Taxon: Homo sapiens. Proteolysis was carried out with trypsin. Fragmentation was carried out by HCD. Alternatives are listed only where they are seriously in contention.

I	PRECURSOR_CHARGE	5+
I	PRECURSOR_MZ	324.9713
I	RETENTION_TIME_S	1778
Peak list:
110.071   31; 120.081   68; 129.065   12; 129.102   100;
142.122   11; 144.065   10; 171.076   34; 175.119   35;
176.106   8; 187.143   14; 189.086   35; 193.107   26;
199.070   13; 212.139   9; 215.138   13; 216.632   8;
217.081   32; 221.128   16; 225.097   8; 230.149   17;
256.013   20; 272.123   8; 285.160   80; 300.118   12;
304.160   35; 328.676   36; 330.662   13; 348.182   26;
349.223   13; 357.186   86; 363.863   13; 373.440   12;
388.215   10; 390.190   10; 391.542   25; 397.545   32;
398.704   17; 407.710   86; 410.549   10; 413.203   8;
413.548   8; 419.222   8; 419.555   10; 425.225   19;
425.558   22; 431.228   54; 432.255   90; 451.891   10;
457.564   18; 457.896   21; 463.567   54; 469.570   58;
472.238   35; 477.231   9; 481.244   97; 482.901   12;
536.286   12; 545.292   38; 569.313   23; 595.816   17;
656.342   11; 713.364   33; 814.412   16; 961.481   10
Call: LTDTTKFTGSHKER (confidence 0.99)
Modifications: none; Elemental formula: C69H113N21O24; Bond coverage: 12 of 13; Protein match: Tubulin polymerization-promoting protein (TPPP, O94811); Neutral mass: 1619.820 Da; Order not fixed by the main ion series: L1-T2
Annotated peaks: 110.071 = imm H, 120.081 = imm F, 175.119 = y1, 187.143 = a2, 189.086 = int. TD-CO, 199.070 = int. TD-H2O, 212.139 = int. TK-H2O, 215.138 = b2, 216.632 = y3^2+, 217.081 = int. TD, 225.097 = int. SH, 230.149 = int. TK, 285.160 = y4^2+, 304.160 = y2, 328.676 = y5^2+, 348.182 = y6-H2O^2+, 357.186 = y6^2+, 363.863 = y9^3+, 397.545 = y10^3+, 398.704 = y7-H2O^2+, 407.710 = y7^2+, 413.203 = b4-H2O, 431.228 = y11^3+, 432.255 = y3, 469.570 = y12^3+, 472.238 = y8-H2O^2+, 481.244 = y8^2+, 536.286 = y9-H2O^2+, 545.292 = y9^2+, 569.313 = y4, 595.816 = y10^2+, 656.342 = y5, 713.364 = y6, 814.412 = y7, 961.481 = y8